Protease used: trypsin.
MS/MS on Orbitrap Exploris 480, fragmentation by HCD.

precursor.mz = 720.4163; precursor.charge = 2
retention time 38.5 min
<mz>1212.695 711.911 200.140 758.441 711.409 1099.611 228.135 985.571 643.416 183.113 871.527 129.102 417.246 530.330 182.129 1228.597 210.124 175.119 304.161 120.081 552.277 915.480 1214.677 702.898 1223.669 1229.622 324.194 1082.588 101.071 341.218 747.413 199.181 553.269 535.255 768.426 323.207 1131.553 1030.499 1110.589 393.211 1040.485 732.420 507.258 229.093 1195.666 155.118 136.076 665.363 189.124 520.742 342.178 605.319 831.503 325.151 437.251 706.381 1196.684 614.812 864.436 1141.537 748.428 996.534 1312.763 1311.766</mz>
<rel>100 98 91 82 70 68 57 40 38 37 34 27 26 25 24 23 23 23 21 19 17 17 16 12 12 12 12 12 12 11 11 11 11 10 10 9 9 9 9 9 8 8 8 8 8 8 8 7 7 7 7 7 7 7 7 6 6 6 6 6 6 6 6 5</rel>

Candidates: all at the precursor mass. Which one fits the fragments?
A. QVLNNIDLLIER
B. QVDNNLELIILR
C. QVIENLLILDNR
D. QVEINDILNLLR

Candidate A. Matched b and y ions stand at 13 for A, 4 for B, 6 for C and 4 for D.

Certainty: 0.99
Peaks accounted for: a1 (101.071), y1 (175.119), a2 (200.140), b2-H2O (210.124), b2 (228.135), int. NN (229.093), y2 (304.161), b3-H2O (323.207), b3-NH3 (324.194), b3 (341.218), int. LNN (342.178), y3 (417.246), b4-H2O (437.251), y4 (530.330), b5-NH3 (552.277), y5 (643.416), b6-NH3 (665.363), p-H2O²⁺ (711.409), p-H2O²⁺ 13C (711.911), y6 (758.441), y7 (871.527), y8 (985.571), y9-NH3 (1082.588), y9 (1099.611), y10-NH3 (1195.666), y10 (1212.695), y11 (1311.766), y11 13C (1312.763)
Likely also present: LIKETFVTPTDYRYPFLG/3 at m/z 720.72, with y2 (189.124), b7 (831.503), y8 (1030.499), y9 (1131.553), y10 (1228.597)